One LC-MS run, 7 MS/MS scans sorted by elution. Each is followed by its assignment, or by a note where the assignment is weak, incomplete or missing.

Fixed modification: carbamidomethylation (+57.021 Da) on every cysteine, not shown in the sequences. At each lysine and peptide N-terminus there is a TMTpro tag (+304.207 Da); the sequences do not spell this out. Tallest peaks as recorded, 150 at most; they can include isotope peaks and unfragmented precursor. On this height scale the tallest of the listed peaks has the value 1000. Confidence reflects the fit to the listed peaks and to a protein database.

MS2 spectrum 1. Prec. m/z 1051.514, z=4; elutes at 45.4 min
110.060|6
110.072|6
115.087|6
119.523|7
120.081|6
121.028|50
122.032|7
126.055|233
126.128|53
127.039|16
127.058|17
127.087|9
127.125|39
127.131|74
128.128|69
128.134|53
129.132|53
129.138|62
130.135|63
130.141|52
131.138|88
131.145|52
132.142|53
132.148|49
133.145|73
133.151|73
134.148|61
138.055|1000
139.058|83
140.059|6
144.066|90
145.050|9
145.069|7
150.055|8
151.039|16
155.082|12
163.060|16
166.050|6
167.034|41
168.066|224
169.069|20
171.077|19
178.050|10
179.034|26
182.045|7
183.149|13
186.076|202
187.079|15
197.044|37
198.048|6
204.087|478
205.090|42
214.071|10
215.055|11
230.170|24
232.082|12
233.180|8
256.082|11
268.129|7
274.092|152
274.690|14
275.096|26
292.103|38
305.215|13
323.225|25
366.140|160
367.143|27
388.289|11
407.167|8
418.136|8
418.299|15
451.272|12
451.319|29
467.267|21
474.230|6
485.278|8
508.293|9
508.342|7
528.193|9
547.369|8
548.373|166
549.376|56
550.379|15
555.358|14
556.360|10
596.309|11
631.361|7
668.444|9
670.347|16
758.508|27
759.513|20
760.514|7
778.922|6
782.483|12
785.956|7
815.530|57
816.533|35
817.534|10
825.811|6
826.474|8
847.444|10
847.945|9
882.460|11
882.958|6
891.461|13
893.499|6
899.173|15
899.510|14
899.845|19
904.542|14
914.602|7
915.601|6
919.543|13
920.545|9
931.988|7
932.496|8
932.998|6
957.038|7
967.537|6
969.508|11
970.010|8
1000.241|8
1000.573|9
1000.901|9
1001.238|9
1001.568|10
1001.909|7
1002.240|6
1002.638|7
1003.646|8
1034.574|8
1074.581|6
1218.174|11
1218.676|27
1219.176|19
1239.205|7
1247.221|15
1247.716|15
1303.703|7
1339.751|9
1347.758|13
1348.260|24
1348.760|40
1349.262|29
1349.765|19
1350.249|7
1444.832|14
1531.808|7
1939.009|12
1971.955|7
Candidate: no reliable match

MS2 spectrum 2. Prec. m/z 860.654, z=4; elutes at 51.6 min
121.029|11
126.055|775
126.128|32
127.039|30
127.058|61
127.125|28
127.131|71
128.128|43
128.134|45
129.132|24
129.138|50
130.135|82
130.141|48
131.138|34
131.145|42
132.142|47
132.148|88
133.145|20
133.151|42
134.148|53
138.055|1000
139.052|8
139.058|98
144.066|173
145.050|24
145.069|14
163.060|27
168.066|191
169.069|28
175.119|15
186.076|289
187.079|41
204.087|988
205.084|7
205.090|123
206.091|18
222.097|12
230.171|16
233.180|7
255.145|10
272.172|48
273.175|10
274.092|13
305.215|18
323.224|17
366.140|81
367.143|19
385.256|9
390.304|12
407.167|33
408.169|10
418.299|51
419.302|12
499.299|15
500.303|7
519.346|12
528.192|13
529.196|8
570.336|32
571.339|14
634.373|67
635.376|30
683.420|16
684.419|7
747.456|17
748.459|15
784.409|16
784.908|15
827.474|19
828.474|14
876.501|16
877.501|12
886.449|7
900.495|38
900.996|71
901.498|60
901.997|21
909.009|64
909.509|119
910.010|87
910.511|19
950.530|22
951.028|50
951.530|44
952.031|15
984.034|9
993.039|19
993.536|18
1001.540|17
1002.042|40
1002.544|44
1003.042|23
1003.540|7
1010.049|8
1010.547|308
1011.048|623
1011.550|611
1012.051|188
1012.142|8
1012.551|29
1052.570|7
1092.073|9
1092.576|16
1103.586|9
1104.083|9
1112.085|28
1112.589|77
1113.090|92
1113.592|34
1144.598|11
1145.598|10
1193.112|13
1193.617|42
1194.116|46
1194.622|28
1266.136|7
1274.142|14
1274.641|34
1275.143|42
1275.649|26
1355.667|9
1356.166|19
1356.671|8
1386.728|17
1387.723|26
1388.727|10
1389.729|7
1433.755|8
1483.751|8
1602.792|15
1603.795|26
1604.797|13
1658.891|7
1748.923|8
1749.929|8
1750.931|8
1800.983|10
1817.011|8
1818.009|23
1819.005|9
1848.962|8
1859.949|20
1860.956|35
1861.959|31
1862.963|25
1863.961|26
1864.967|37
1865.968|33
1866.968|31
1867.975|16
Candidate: ITDIEN[Glycan:HexNAc4Hex5]GSLANIPR
Reliability: probable
Calculated monoisotopic mass: 3438.5831 Da | Residues whose order the peaks leave open: G7-S8, N11-I12
Ion assignments:
126.128,reporter
127.125,reporter
127.131,reporter
128.128,reporter
128.134,reporter
129.132,reporter
129.138,reporter
130.135,reporter
130.141,reporter
131.138,reporter
131.145,reporter
132.142,reporter
132.148,reporter
133.145,reporter
133.151,reporter
134.148,reporter
138.055,ox HexNAc fragment
139.058,ox HexNAc fragment M+1
144.066,ox HexNAc fragment
145.069,ox HexNAc fragment M+1
168.066,ox HexNAc-2H2O
169.069,ox HexNAc-2H2O M+1
175.119,y1
186.076,ox HexNAc-H2O
187.079,ox HexNAc-H2O M+1
204.087,ox HexNAc
205.090,ox HexNAc M+1
255.145,y2-NH3
272.172,y2
273.175,y2 M+1
305.215,tag ion
366.140,ox HexHexNAc
367.143,ox HexHexNAc M+1
390.304,a1
418.299,b1
419.302,b1 M+1
499.299,y4
500.303,y4 M+1
519.346,b2
528.192,ox Hex2HexNAc
529.196,ox Hex2HexNAc M+1
570.336,y5
571.339,y5 M+1
634.373,b3
635.376,b3 M+1
683.420,y6
684.419,y6 M+1
747.456,b4
748.459,b4 M+1
827.474,y8
828.474,y8 M+1
876.501,b5
877.501,b5 M+1
909.009,Y0^2+
909.509,Y0^2+ M+1
910.010,Y0^2+ M+2
910.511,Y0^2+ M+3
1010.547,Y1^2+
1011.048,Y1^2+ M+1
1011.550,Y1^2+ M+2
1012.051,Y1^2+ M+3
1112.085,Y2^2+
1193.112,Y3^2+
1274.142,Y4^2+
1274.641,Y4^2+ M+1
1275.143,Y4^2+ M+2
1275.649,Y4^2+ M+3

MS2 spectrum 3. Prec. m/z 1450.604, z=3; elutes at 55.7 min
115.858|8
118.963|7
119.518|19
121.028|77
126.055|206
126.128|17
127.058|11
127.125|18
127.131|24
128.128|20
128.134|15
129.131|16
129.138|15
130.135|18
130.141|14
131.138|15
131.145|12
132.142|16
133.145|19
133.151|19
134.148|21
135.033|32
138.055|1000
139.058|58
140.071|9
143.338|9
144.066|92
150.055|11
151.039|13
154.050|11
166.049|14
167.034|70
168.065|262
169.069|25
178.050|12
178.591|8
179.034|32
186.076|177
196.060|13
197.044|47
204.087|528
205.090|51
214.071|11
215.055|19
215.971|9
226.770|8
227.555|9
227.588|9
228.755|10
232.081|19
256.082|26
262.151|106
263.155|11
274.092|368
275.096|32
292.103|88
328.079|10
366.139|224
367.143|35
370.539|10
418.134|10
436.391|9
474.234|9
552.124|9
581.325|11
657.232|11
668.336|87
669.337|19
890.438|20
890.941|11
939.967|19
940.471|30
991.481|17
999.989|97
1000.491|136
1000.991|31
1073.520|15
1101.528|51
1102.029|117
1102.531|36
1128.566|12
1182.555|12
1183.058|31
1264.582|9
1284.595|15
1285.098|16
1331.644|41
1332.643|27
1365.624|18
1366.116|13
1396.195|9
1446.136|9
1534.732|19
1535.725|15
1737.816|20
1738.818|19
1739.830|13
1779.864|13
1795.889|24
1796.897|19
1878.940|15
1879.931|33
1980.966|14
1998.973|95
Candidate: FENQTGFPPPDSR with an N-glycan of about 2554 Da, composition not settled
Reliability: probable
Ion assignments:
126.128,reporter
127.125,reporter
127.131,reporter
128.128,reporter
128.134,reporter
129.131,reporter
129.138,reporter
130.135,reporter
130.141,reporter
131.138,reporter
131.145,reporter
132.142,reporter
133.145,reporter
133.151,reporter
134.148,reporter
138.055,ox HexNAc fragment
139.058,ox HexNAc fragment M+1
144.066,ox HexNAc fragment
168.065,ox HexNAc-2H2O
169.069,ox HexNAc-2H2O M+1
186.076,ox HexNAc-H2O
204.087,ox HexNAc
205.090,ox HexNAc M+1
262.151,y2
263.155,y2 M+1
274.092,ox NeuAc-H2O
275.096,ox NeuAc-H2O M+1
292.103,ox NeuAc
366.139,ox HexHexNAc
367.143,ox HexHexNAc M+1
581.325,b2
657.232,ox HexHexNAcNeuAc
668.336,y6
669.337,y6 M+1
999.989,Y1^2+
1000.491,Y1^2+ M+1
1000.991,Y1^2+ M+2
1101.528,y10
1102.531,y10 M+1
1128.566,b7
1182.555,Y3^2+
1183.058,Y3^2+ M+1
1795.889,Y0
1796.897,Y0 M+1
1998.973,Y1

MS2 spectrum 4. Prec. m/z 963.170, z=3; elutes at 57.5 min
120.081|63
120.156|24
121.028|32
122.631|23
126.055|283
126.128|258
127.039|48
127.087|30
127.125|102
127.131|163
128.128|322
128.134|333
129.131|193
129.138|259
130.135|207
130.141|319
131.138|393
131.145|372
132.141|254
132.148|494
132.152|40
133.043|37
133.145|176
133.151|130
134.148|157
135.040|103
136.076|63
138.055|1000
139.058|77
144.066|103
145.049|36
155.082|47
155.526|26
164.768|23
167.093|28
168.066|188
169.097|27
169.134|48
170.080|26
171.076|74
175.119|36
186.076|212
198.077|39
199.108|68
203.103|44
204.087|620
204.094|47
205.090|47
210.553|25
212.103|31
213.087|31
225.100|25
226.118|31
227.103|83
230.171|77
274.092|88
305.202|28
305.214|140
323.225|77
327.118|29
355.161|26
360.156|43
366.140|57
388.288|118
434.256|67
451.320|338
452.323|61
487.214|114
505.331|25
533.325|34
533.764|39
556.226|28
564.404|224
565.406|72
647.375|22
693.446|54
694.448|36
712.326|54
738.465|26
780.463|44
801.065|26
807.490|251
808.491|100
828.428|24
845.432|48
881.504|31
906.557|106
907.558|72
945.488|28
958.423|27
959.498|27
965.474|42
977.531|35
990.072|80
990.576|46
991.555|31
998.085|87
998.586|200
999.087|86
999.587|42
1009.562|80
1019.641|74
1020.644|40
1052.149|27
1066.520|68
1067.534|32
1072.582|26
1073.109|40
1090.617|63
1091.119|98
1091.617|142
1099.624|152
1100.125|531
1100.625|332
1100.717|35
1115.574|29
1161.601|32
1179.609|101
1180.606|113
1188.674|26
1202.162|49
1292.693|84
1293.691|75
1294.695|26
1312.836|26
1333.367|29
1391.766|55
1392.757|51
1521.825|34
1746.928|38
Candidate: EVN[Glycan:HexNAc2Hex3]DTLLVNELK
Reliability: probable
Calculated monoisotopic mass: 2886.4717 Da | Residues whose order the peaks leave open: N3-L6
Ion assignments:
126.128,reporter
127.125,reporter
127.131,reporter
128.128,reporter
128.134,reporter
129.131,reporter
129.138,reporter
130.135,reporter
130.141,reporter
131.138,reporter
131.145,reporter
132.141,reporter
132.148,reporter
132.152,reporter
133.145,reporter
133.151,reporter
134.148,reporter
138.055,ox HexNAc fragment
139.058,ox HexNAc fragment M+1
144.066,ox HexNAc fragment
168.066,ox HexNAc-2H2O
186.076,ox HexNAc-H2O
204.087,ox HexNAc
205.090,ox HexNAc M+1
305.214,tag ion
366.140,ox HexHexNAc
434.256,b1
451.320,y1
452.323,y1 M+1
505.331,a2
533.325,b2
564.404,y2
565.406,y2 M+1
693.446,y3
694.448,y3 M+1
807.490,y4
808.491,y4 M+1
845.432,b5-H2O
906.557,y5
907.558,y5 M+1
959.498,b6-NH3
998.085,Y0^2+
998.586,Y0^2+ M+1
999.087,Y0^2+ M+2
999.587,Y0^2+ M+3
1019.641,y6
1020.644,y6 M+1
1072.582,b7-NH3
1099.624,Y1^2+
1188.674,b8

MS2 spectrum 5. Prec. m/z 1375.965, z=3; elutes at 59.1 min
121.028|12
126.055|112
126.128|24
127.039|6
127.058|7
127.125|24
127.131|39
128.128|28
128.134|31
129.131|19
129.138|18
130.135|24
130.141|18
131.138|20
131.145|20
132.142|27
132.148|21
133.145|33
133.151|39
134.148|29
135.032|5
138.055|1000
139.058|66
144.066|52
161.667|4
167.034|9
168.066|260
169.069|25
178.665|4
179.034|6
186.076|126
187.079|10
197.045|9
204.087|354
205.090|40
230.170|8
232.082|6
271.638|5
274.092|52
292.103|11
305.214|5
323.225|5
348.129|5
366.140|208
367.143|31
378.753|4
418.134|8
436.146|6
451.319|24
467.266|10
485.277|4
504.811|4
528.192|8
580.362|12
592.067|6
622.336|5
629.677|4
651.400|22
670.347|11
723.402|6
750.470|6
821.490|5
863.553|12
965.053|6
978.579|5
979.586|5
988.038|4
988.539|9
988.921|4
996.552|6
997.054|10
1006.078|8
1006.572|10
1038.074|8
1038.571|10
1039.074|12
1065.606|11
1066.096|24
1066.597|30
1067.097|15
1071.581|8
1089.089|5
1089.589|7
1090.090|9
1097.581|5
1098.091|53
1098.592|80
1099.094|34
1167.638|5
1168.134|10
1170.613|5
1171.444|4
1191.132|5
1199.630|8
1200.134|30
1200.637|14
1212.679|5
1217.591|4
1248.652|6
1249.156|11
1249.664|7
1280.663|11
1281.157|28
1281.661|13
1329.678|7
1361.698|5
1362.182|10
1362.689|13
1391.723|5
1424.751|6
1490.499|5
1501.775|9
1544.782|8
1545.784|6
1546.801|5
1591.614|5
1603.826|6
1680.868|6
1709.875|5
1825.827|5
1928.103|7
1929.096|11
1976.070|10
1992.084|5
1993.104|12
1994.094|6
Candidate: NM[Oxidation]TLFSDLVAEK carrying about 2134 Da of N-glycan of unsettled composition
Reliability: probable
Ion assignments:
126.128,reporter
127.125,reporter
127.131,reporter
128.128,reporter
128.134,reporter
129.131,reporter
129.138,reporter
130.135,reporter
130.141,reporter
131.138,reporter
131.145,reporter
132.142,reporter
132.148,reporter
133.145,reporter
133.151,reporter
134.148,reporter
138.055,ox HexNAc fragment
139.058,ox HexNAc fragment M+1
144.066,ox HexNAc fragment
168.066,ox HexNAc-2H2O
169.069,ox HexNAc-2H2O M+1
186.076,ox HexNAc-H2O
187.079,ox HexNAc-H2O M+1
204.087,ox HexNAc
205.090,ox HexNAc M+1
305.214,tag ion
366.140,ox HexHexNAc
367.143,ox HexHexNAc M+1
451.319,y1
580.362,y2
651.400,y3
863.553,y5
1065.606,y7
1098.091,Y1^2+
1098.592,Y1^2+ M+1
1099.094,Y1^2+ M+2
1280.663,Y3^2+
1281.157,Y3^2+ M+1
1281.661,Y3^2+ M+2

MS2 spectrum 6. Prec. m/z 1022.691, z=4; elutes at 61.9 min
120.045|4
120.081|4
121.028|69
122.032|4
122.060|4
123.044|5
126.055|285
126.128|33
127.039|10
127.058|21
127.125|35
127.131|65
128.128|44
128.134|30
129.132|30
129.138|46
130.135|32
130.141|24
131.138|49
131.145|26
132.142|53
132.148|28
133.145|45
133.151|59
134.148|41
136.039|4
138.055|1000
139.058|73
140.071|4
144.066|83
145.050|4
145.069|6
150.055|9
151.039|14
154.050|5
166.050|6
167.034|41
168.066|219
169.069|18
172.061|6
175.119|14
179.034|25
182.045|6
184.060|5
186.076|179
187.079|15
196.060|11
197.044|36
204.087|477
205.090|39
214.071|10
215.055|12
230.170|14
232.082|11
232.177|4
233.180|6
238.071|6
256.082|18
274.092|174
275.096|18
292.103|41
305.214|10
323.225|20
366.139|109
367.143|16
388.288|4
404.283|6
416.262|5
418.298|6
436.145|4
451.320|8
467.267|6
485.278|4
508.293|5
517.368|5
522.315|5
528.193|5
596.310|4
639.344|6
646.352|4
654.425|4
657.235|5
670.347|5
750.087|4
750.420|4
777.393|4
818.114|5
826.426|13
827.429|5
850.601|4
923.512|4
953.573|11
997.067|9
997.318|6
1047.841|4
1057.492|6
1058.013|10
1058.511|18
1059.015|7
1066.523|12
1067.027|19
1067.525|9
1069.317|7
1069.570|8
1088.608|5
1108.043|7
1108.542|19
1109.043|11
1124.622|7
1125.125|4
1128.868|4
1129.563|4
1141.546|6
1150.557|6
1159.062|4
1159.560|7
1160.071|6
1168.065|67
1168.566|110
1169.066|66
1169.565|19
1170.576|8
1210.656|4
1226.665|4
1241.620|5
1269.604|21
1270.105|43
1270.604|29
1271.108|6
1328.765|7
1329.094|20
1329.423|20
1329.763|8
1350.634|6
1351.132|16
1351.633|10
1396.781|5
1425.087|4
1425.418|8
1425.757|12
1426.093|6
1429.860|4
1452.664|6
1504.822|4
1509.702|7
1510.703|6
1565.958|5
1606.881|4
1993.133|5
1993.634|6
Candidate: no peptide assigned

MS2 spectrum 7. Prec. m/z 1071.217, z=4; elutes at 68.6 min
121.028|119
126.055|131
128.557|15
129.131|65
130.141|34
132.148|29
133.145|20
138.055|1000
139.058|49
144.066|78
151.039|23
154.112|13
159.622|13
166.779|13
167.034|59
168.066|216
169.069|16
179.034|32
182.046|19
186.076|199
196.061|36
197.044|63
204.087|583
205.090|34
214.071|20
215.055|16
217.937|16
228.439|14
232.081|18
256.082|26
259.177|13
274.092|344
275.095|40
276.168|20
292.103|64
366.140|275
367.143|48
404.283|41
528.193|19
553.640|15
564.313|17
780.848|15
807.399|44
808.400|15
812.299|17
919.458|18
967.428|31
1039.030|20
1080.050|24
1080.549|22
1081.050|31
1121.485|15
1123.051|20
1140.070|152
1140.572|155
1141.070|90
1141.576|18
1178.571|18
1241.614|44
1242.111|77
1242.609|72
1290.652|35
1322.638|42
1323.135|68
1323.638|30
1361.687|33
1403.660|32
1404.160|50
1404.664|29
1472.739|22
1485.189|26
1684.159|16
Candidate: VCQDCPLLAPLN[Glycan:HexNAc4Hex5NeuAc2]DTR with an M+1 precursor
Reliability: probable
Calculated monoisotopic mass: 4279.8189 Da | Residues whose order the peaks leave open: Q3-D4, P6-L8, P10-D13, T14-R15
Ion assignments:
129.131,reporter
130.141,reporter
132.148,reporter
133.145,reporter
138.055,ox HexNAc fragment
139.058,ox HexNAc fragment M+1
144.066,ox HexNAc fragment
168.066,ox HexNAc-2H2O
169.069,ox HexNAc-2H2O M+1
186.076,ox HexNAc-H2O
204.087,ox HexNAc
205.090,ox HexNAc M+1
274.092,ox NeuAc-H2O
275.095,ox NeuAc-H2O M+1
276.168,y2
292.103,ox NeuAc
366.140,ox HexHexNAc
367.143,ox HexHexNAc M+1
404.283,b1
528.193,ox Hex2HexNAc
564.313,b2
807.399,b4
808.400,b4 M+1
967.428,b5
1140.070,Y1^2+
1140.572,Y1^2+ M+1
1141.070,Y1^2+ M+2
1141.576,Y1^2+ M+3
1241.614,Y2^2+
1242.111,Y2^2+ M+1
1242.609,Y2^2+ M+2
1290.652,b8
1322.638,Y3^2+
1323.135,Y3^2+ M+1
1323.638,Y3^2+ M+2
1361.687,b9
1403.660,Y4^2+
1404.160,Y4^2+ M+1
1404.664,Y4^2+ M+2

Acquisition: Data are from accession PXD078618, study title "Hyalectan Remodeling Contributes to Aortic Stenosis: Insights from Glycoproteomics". The sample analysed here came from Homo sapiens. Glycoproteomic profiling of human aortic valve leaflets to study extracellular matrix and proteoglycan (hyalectan) remodeling in calcific aortic valve disease. Control valves from transplant donors were compared with noncalcified and calcified regions of diseased valves, multiplexed by TMTpro labelling with a pooled reference channel. Guanidine HCl extracts of valve leaflets; reduction, alkylation, trypsin/LysC digestion, C18 cleanup, TMTpro 16plex labelling, HILIC-Z glycopeptide enrichment into 16 fractions; nanoLC C18 on Orbitrap Ascend with HCD-alt-EThcD. The digesting enzyme was trypsin. Mass spectrometer: Orbitrap Ascend. Fragmentation method: HCD.